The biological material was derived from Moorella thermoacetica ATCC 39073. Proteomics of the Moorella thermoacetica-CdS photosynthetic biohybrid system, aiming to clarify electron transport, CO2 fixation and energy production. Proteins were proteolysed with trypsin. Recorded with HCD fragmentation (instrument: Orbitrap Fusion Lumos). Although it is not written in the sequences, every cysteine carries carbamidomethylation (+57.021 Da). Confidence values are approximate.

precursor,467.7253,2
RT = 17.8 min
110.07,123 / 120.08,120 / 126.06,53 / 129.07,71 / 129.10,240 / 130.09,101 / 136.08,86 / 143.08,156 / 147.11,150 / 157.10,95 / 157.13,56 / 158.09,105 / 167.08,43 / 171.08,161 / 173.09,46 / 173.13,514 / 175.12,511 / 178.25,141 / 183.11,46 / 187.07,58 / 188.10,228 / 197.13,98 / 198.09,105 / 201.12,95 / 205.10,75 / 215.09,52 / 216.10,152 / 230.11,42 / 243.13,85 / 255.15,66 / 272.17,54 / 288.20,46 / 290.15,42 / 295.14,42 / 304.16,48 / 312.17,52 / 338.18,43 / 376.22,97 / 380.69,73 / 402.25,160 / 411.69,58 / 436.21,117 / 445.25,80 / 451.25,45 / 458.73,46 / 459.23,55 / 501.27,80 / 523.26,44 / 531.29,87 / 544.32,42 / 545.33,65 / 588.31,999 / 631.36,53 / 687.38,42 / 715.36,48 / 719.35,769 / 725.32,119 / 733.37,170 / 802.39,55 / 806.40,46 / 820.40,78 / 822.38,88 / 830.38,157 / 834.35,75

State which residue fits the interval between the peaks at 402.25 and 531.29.
Difference 129.04, in line with glutamate (E) (residue mass 129.04).

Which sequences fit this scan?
{"NTMGENLR": 0.99}

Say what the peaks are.
y1-NH3+ 158.09
y1+ 175.12
int(GE) 187.07
a2+ 188.10
b2-H2O+ 198.09
b2+ 216.10
y2+ 288.20
y3+ 402.25
y4+ 531.29
y5+ 588.31
y6+ 719.35
y7-H2O+ 802.39
y7+ 820.40

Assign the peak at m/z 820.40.
Peak at m/z 820.40, assigned y7+: the last 7 residues (TMGENLR), charge 1+.

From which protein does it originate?
Methyl-accepting chemotaxis sensory transducer (Moth_0740, Q2RKI1), residues 280 to 287 (shared; other genes: 2).